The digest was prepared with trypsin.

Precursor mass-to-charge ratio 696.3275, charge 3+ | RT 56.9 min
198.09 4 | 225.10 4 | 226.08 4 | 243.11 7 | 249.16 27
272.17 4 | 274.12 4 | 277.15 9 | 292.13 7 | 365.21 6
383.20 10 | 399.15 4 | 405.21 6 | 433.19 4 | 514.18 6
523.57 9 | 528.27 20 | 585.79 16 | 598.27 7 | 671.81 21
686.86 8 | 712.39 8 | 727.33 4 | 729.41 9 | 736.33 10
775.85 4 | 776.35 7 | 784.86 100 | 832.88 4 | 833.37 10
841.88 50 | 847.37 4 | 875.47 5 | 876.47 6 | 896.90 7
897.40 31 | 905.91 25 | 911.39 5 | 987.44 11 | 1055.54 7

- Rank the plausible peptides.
  LYQNPEGDDYYPFGRPR
ID confidence: 0.99

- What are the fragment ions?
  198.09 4 unknown | 225.10 4 unknown | 226.08 4 unknown | 243.11 7 int QN | 249.16 27 a2
272.17 4 y2 | 274.12 4 unknown | 277.15 9 b2 | 292.13 7 int YQ | 365.21 6 y6^2
383.20 10 unknown | 399.15 4 int PEGD | 405.21 6 b3 | 433.19 4 unknown | 514.18 6 int PEGDD
523.57 9 unknown | 528.27 20 y8^2 | 585.79 16 y9^2 | 598.27 7 unknown | 671.81 21 y11^2
686.86 8 unknown | 712.39 8 y6-NH3 | 727.33 4 y12-H2O^2 | 729.41 9 y6 | 736.33 10 y12^2
775.85 4 y13-H2O^2 | 776.35 7 y13-NH3^2 | 784.86 100 y13^2 | 832.88 4 y14-H2O^2 | 833.37 10 y14-NH3^2
841.88 50 y14^2 | 847.37 4 unknown | 875.47 5 unknown | 876.47 6 unknown | 896.90 7 y15-H2O^2
897.40 31 y15-NH3^2 | 905.91 25 y15^2 | 911.39 5 unknown | 987.44 11 y16^2 | 1055.54 7 y8

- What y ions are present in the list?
  y2, y6, y8, y9, y11, y12, y13, y14, y15 and y16.